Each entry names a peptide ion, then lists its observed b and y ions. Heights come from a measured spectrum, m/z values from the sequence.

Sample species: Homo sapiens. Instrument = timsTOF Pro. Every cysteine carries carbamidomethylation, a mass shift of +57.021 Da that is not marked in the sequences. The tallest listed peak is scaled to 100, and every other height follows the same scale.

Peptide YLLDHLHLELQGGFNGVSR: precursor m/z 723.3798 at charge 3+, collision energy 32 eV
```text
{262.151, 30} = y2
{277.155, 27} = b2
{397.201, 37} = y8++
{418.241, 53} = y4
{446.737, 37} = b7++
{503.279, 87} = b8++
{505.266, 31} = b4
{517.773, 52} = y10++
{532.284, 77} = y5
{567.801, 73} = b9++
{624.343, 38} = b10++
{679.352, 72} = y6
{688.372, 8} = b11++
{707.365, 39} = y13++
{736.374, 51} = y7
{745.394, 69} = b13++
{763.907, 53} = y14++
{793.395, 100} = y8
{818.928, 78} = b14++
{832.437, 28} = y15++
{889.950, 64} = y16++
{892.468, 34} = b7
{921.454, 45} = y9
{946.492, 59} = y17++
{1003.034, 18} = y18++
{1005.552, 35} = b8
{1034.538, 32} = y10
{1134.594, 18} = b9
{1163.580, 41} = y11
{1247.678, 16} = b10
{1276.664, 8} = y12
```

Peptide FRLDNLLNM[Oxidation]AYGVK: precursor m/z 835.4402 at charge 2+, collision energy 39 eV
```text
{246.181, 82} = y2
{303.203, 73} = y3
{466.266, 11} = y4
{532.288, 100} = b4
{537.303, 48} = y5
{646.331, 31} = b5
{684.339, 100} = y6
{798.381, 63} = y7
{872.499, 64} = b7
{911.466, 11} = y8
{986.542, 21} = b8
{1133.577, 11} = b9
{1138.593, 36} = y10
{1204.614, 44} = b10
{1367.678, 10} = b11
{1523.767, 21} = b13
```

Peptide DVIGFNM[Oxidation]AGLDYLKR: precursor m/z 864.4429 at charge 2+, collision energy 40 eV
```text
{215.103, 21} = b2
{303.214, 34} = y2
{328.187, 41} = b3
{385.208, 97} = b4
{416.298, 37} = y3
{532.277, 40} = b5
{579.361, 71} = y4
{646.320, 18} = b6
{694.388, 39} = y5
{793.355, 8} = b7
{807.472, 18} = y6
{864.392, 100} = b8
{864.494, 49} = y7
{935.531, 48} = y8
{1082.566, 18} = y9
{1149.525, 49} = b11
{1196.609, 45} = y10
{1343.678, 45} = y11
{1400.699, 36} = y12
```

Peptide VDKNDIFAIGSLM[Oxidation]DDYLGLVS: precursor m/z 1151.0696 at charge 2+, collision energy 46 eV
```text
{343.198, 57} = b3
{457.241, 33} = b4
{488.308, 100} = y5
{572.267, 47} = b5
{651.371, 62} = y6
{685.352, 64} = b6
{766.398, 74} = y7
{832.420, 81} = b7
{903.457, 51} = b8
{1016.541, 64} = b9
{1028.460, 49} = y9
{1073.563, 15} = b10
{1141.545, 62} = y10
{1228.577, 51} = y11
{1285.598, 31} = y12
{1398.682, 15} = y13
{1420.714, 35} = b13
{1650.768, 97} = b15
```

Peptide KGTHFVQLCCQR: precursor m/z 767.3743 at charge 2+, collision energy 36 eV
```text
{424.230, 47} = b4
{463.208, 68} = y3
{571.299, 25} = b5
{623.239, 48} = y4
{670.367, 20} = b6
{736.323, 51} = y5
{798.426, 29} = b7
{864.381, 100} = y6
{963.450, 43} = y7
{1110.518, 22} = y8
{1247.577, 15} = y9
```

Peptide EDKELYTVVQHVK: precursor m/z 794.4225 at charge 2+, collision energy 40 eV
```text
{246.181, 56} = y2
{373.172, 63} = b3
{383.240, 81} = y3
{502.214, 72} = b4
{511.299, 93} = y4
{610.367, 100} = y5
{615.298, 61} = b5
{709.436, 32} = y6
{778.362, 11} = b6
{810.483, 78} = y7
{879.409, 34} = b7
{973.547, 55} = y8
{978.478, 17} = b8
{1077.546, 14} = b9
{1086.631, 35} = y9
{1205.605, 38} = b10
{1215.673, 16} = y10
```

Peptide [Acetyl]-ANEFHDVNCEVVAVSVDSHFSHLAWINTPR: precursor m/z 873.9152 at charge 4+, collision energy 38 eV
```text
{357.140, 61} = b3
{487.262, 62} = y4
{554.307, 34} = y9++
{565.222, 80} = b9++
{600.346, 40} = y5
{629.743, 40} = b10++
{679.278, 61} = b11++
{728.812, 28} = b12++
{739.886, 71} = y12++
{756.295, 27} = b6
{764.330, 15} = b13++
{783.402, 61} = y13++
{786.426, 34} = y6
{840.916, 24} = y14++
{855.363, 21} = b7
{857.380, 28} = b15++
{857.463, 27} = y7
{890.450, 100} = y15++
{933.966, 43} = y16++
{969.406, 8} = b8
{970.547, 38} = y8
{983.500, 50} = y17++
{1019.019, 37} = y18++
{1068.553, 18} = y19++
{1118.087, 34} = y20++
{1150.008, 36} = b20++
{1258.479, 10} = b10
{1357.548, 15} = b11
{1456.616, 28} = b12
```

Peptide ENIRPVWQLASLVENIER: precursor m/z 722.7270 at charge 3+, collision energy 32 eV
```text
{304.162, 45} = y2
{357.177, 34} = b3
{417.246, 14} = y3
{448.243, 51} = b7++
{512.272, 54} = b8++
{513.278, 42} = b4
{531.289, 61} = y4
{568.814, 85} = b9++
{572.322, 42} = y10++
{604.333, 39} = b10++
{647.849, 64} = b11++
{660.331, 100} = y5
{709.399, 38} = b6
{729.391, 34} = y12++
{759.400, 60} = y6
{818.446, 39} = b14++
{872.484, 44} = y7
{875.468, 39} = b15++
{895.478, 37} = b7
{959.516, 40} = y8
{1023.537, 15} = b8
{1030.553, 12} = y9
{1136.621, 20} = b9
{1143.637, 38} = y10
{1207.658, 8} = b10
{1294.690, 23} = b11
```

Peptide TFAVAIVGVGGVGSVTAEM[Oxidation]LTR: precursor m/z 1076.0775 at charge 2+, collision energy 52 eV
```text
{249.123, 21} = b2
{320.160, 35} = b3
{389.251, 39} = y3
{419.229, 48} = b4
{490.266, 60} = b5
{536.286, 5} = y4
{603.350, 100} = b6
{665.329, 39} = y5
{702.419, 40} = b7
{736.366, 22} = y6
{759.440, 20} = b8
{837.413, 12} = y7
{858.508, 25} = b9
{915.530, 25} = b10
{936.482, 20} = y8
{1023.514, 11} = y9
{1080.535, 31} = y10
{1236.625, 28} = y12
{1293.647, 5} = y13
{1392.715, 12} = y14
{1449.737, 26} = y15
{1548.805, 18} = y16
```

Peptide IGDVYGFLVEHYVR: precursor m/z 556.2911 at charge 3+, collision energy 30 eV
```text
{286.140, 44} = b3
{385.208, 37} = b4
{401.714, 40} = y6++
{437.251, 18} = y3
{458.256, 54} = y7++
{531.790, 37} = y8++
{548.271, 24} = b5
{560.301, 47} = y9++
{574.310, 30} = y4
{641.833, 51} = y10++
{691.367, 30} = y11++
{703.352, 100} = y5
{748.880, 29} = y12++
{752.361, 25} = b7
{777.391, 23} = y13++
{802.421, 28} = y6
{865.445, 35} = b8
{915.505, 45} = y7
{1062.573, 37} = y8
{1119.595, 47} = y9
{1282.658, 6} = y10
```